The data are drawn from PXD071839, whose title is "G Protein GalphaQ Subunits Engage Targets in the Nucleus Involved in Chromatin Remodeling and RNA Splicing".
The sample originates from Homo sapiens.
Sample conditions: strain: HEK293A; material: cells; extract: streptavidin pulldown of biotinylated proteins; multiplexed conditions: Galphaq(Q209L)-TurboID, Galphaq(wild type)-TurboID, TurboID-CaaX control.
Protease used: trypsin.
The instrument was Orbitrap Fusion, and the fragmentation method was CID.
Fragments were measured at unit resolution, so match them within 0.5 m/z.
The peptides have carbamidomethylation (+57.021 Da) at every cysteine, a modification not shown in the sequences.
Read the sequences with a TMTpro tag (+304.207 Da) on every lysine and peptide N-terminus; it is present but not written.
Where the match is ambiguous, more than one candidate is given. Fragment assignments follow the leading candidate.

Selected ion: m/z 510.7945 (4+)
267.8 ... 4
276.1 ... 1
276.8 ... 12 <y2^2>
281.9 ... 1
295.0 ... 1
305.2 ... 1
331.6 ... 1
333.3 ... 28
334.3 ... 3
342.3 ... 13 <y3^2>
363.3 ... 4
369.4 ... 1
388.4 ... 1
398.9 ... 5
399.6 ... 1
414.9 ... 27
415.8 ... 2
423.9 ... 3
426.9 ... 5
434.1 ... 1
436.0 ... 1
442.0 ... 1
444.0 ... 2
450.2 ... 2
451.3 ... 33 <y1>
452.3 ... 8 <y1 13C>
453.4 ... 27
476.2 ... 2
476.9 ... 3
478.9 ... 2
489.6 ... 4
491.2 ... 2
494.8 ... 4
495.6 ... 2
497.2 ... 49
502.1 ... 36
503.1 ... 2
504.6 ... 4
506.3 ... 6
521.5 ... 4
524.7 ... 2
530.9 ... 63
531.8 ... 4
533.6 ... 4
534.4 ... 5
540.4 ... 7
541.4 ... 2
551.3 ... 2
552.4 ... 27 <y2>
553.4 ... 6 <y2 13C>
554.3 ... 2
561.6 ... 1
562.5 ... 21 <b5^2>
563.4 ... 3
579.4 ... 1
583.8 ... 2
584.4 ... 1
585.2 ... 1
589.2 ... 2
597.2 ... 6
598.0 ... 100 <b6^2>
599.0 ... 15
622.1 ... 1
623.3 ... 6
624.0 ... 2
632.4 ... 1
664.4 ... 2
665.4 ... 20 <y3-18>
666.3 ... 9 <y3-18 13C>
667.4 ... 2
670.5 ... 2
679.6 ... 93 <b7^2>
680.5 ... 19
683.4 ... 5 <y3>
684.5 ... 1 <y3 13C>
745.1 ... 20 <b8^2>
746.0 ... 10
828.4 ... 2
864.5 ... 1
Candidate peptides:
#1 KDVDGAYMTK: 0.99
Mods: only the fixed ones; Chemical formula: C72[13C]21H153N15[15N]6O26S; Mass error: -2.6 ppm; Matched intensity: 47%; Neutral mass: 2039.149 Da; Order taken from the database: K1-G5